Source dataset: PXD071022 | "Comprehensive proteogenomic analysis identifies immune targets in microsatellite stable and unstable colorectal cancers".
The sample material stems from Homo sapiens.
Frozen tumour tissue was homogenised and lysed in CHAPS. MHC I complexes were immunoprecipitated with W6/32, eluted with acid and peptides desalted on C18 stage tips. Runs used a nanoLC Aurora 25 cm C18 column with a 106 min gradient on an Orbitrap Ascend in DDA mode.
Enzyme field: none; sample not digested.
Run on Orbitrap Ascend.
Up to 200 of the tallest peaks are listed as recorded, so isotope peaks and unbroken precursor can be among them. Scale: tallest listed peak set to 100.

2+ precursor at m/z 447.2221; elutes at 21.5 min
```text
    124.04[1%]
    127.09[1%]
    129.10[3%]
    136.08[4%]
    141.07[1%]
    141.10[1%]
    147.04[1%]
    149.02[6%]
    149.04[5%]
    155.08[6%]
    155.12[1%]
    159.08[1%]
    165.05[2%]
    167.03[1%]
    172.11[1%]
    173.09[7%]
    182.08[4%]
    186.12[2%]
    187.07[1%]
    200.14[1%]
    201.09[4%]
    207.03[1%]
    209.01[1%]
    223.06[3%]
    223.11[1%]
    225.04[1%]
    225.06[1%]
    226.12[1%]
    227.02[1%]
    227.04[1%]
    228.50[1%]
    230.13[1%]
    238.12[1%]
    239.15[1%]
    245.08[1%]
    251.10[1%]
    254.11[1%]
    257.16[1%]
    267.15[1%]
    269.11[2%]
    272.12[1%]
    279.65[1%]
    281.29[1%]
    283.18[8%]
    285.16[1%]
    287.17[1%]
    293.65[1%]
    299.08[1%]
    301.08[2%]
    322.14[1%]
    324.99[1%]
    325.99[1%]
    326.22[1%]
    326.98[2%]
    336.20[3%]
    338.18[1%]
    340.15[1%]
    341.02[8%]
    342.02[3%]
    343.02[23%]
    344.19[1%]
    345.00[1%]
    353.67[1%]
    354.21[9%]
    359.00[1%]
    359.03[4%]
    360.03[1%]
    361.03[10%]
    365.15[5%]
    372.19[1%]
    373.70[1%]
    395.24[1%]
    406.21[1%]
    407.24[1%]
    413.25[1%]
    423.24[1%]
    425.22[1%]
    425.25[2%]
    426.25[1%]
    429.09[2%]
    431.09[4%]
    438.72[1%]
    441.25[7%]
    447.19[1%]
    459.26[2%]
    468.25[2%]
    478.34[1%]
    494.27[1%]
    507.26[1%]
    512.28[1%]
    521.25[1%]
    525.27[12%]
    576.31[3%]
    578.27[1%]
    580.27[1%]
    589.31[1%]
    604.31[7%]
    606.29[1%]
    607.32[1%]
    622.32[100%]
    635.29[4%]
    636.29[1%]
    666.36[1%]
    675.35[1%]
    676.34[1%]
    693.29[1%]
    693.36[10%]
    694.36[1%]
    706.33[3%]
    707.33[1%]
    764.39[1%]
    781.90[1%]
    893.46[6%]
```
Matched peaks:
  182.08 y1 +Y
  269.11 y2 +S
  340.15 y3 +A
  468.25 y4 +K
  525.27 y5 +G
  622.32 y6 +P
  693.36 y7 +A
  764.39 y8 +A
  201.09 b2 +EA
  272.12 b3 +A
  251.10 y2-H2O
  322.14 y3-H2O
  507.26 y5-H2O
  604.31 y6-H2O
  675.35 y7-H2O
  338.18 y7-H2O^2
  373.70 y8-H2O^2
  254.11 b3-H2O
  607.32 b7-H2O
  173.09 a2
  127.09 int(PG-CO)
  141.07 int(AS-H2O)
  155.08 int(PG)
  159.08 int(AS)
  186.12 int(GK)
  200.14 int(KA)
  226.12 int(APG)
  257.16 int(GKA)
  283.18 int(PGK)
  287.17 int(KAS)
  344.19 int(GKAS)
  354.21 int(APGK)
  441.25 int(PGKAS)
  136.08 imm. Y
  694.36 y7+i
Call: EAAPGKASY
Probability: 99%
Competing matches: -
Modified residues: none; Formula: C39H60N10O14; Mass error: +0.7 ppm; Share of listed intensity explained: 60%; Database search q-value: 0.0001; Precursor neutral mass: 892.430 Da